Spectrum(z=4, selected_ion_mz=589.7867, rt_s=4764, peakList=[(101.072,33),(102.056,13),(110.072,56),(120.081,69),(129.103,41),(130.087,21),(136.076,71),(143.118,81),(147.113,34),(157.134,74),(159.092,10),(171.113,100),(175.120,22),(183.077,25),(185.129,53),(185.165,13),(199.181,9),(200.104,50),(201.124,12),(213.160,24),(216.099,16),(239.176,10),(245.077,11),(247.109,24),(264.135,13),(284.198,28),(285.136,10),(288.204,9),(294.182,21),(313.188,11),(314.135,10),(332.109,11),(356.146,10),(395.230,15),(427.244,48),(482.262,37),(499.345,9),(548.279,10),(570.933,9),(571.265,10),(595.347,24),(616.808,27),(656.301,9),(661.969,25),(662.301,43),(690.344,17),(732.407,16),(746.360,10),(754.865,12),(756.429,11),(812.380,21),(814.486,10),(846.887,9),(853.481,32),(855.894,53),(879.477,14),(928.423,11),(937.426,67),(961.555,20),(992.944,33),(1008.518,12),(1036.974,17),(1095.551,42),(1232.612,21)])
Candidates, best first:
#1 VALAQYSDEFHSEFHLSTFK: very high, 99%
PTMs: none; Molecular formula: C109H154N26O33; Calculated mass: 2355.1172 Da; Explained intensity: 76%; Cleavages seen: 17 of 19; Protein match: Collagen alpha-5(VI) chain (COL6A5, A8TX70); Protein positions: 69-88; Protein's organism: Homo sapiens; Measured neutral mass: 2355.118 Da; Order not shown by the fragments: V1-A2, A4-Q5
Fragment matches:
- 101.07: Q immonium
- 102.06: E immonium
- 110.07: H immonium
- 120.08: F immonium
- 129.10: y1-H2O
- 130.09: y1-NH3
- 136.08: Y immonium
- 143.12: a2
- 147.11: y1
- 157.13: internal-AL-CO
- 171.11: b2
- 185.13: internal-AL
- 200.10: internal-AQ
- 201.12: internal-LS
- 245.08: internal-DE
- 284.20: b3
- 285.14: internal-FH
- 294.18: y2
- 313.19: internal-LAQ
- 332.11: internal-SDE
- 395.23: y3
- 482.26: y4
- 548.28: y9^2+
- 570.93: y14^3+
- 571.27: y14^3+ iso1
- 595.35: y5
- 616.81: y10^2+
- 690.34: y11^2+
- 732.41: y6
- 754.87: y12^2+
- 812.38: y13^2+
- 846.89: y14-H2O^2+
- 855.89: y14^2+
- 879.48: y7
- 928.42: y15-H2O^2+
- 937.43: y15^2+
- 992.94: y16-NH3^2+
- 1008.52: y8
- 1036.97: y17^2+
- 1095.55: y9
- 1232.61: y10

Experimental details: Sample source (organism): Homo sapiens. Recorded for this sample: material: bladder tissue; method: LC-MS/MS, Q Exactive HF. Protease for the digest: trypsin. Fragmentation method: HCD.